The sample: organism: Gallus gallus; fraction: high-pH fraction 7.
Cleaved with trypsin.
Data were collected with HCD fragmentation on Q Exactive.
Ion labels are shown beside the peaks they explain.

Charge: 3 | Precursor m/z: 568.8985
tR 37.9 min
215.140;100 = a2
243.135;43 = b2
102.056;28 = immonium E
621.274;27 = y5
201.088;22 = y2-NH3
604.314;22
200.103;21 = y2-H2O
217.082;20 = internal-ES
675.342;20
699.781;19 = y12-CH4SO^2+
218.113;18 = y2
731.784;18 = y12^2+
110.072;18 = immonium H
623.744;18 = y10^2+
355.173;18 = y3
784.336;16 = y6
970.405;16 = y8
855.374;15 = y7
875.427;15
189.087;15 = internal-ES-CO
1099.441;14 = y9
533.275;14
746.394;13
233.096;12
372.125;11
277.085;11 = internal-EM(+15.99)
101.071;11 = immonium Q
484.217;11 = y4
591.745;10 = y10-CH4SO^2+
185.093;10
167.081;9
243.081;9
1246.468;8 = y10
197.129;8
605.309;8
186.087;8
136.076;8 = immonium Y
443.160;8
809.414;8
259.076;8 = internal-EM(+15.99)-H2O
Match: LESEM(+15.99)EDAYHEHQA
Estimated confidence: 99%
PTMs: oxidation on M5 | Molecular formula: C70H101N19O29S | Monoisotopic mass: 1703.6733 Da | Precursor mass error: +0.2 ppm | Intensity explained: 75% | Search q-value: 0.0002 | Precursor neutral mass: 1703.674 Da | Residues whose order the peaks leave open: L1-E2, S3-E4, Q13-A14